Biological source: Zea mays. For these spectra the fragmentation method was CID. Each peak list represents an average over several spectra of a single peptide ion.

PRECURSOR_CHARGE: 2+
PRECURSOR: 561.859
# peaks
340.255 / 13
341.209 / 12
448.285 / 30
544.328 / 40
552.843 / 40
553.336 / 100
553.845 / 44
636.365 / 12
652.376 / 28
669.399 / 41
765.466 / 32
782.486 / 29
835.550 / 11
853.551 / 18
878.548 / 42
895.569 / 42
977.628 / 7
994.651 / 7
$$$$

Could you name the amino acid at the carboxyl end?
Arginine [R].

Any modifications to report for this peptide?
No, none.

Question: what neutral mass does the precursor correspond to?
Computed: 1121.703 Da. Method: (m/z − 1.00728) × 2.

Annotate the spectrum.
669.399 (y5) | 782.486 (y6) | 895.569 (y7) | 448.285 (y7(2+)) | 994.651 (y8) | 341.209 (b3) | 652.376 (y5-17) | 765.466 (y6-17) | 878.548 (y7-17) | 977.628 (y8-17) | 552.843 (precursor-18(2+)) | 553.336 (precursor-17(2+)) | 553.845 (precursor-17(2+) M+1)

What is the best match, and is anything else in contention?
QVLLQLRPR (99%)

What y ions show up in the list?
y5, y6, y7 and y8.